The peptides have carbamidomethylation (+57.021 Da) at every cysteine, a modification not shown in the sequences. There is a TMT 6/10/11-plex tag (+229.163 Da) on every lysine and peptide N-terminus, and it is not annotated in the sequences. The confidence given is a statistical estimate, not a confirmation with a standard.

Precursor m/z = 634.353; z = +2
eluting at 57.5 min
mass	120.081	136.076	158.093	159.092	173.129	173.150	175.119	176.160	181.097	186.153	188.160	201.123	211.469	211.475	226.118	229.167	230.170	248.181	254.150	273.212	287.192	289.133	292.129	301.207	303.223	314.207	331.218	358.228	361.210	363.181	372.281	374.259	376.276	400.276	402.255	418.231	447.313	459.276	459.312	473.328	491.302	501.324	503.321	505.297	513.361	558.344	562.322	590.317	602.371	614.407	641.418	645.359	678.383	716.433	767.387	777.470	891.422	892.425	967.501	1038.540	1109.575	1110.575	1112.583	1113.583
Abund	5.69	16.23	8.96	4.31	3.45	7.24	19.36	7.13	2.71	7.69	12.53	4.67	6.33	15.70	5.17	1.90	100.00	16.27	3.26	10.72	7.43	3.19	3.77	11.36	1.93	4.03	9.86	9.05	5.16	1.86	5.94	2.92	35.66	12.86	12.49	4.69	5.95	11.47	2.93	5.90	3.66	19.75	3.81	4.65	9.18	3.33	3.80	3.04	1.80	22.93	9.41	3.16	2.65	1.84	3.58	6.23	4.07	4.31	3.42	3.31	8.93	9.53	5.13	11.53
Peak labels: y1+ +R = 175.119, y3+ +GM = 363.181, y6+ +LYQ = 767.387, y8+ +TV = 967.501, b1+ +A = 301.207, b2+ +T = 402.255, b3+ +V = 501.324, b4+ +L = 614.407, b5+ +Y = 777.470, y1-NH3+ = 158.093, y2-NH3+ = 289.133, a1+ = 273.212, a2+ = 374.259, a3+ = 473.328, internal TVL = 314.207, immonium Y = 136.076, intact tag = 230.170
Proposed peptide: ATVLYQGMR (firm)
Modified residues: only the fixed ones
Formula: C53[13C]4H95N14[15N]O15S
Monoisotopic mass: 1266.6957 Da
Share of listed intensity explained: 44%
Backbone bonds with an ion: 7 of 8
Measured neutral mass: 1266.691 Da
Stretches of unproven order: G7-M8

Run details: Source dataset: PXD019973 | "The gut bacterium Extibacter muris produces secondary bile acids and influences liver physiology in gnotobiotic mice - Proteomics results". In terms of species, the sample is from Mus musculus. Liver lysed in urea/CHAPS buffer, desalted, TMT-10-plex labelled; nano-UPLC (C18, 150 min gradient) on Q Exactive HF; search against mouse UniProt in ProteomeDiscoverer 2.2. Recorded for this sample: material: liver. The enzyme used for digestion was trypsin. Note that the instrument was Q Exactive HF.